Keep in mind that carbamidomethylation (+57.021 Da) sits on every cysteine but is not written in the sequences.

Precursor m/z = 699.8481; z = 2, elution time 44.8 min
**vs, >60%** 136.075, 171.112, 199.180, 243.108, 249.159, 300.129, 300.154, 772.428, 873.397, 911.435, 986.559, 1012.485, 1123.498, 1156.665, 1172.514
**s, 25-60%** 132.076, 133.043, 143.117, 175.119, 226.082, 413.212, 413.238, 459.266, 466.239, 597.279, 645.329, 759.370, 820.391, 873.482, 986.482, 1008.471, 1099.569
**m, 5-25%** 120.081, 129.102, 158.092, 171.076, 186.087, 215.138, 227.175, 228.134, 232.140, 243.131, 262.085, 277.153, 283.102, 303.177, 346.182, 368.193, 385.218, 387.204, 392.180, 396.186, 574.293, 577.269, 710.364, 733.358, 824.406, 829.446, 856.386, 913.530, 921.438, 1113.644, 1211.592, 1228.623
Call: LLCTSNIMYQR
ID confidence: 0.99
Could also be: none in contention
Mods: only the fixed ones | Elemental formula: C59H99N17O18S2 | Mass error: +1.5 ppm | Cleavages seen: 9 of 10 | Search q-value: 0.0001 | Neutral mass: 1397.682 Da
Ion assignments:
- 1172.514: y9
- 199.180: a2
- 136.075: immonium Y
- 1012.485: y8
- 911.435: y7
- 597.279: y4
- 133.043: immonium C(cam)
- 175.119: y1
- 466.239: y3
- 227.175: b2
- 710.364: y5
- 824.406: y6
- 303.177: y2
- 158.092: y1-NH3
- 387.204: b3

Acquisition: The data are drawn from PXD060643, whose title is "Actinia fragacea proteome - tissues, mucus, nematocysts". Species of origin: Actinia fragacea. The enzyme used for digestion was trypsin. Instrument used: Q Exactive HF.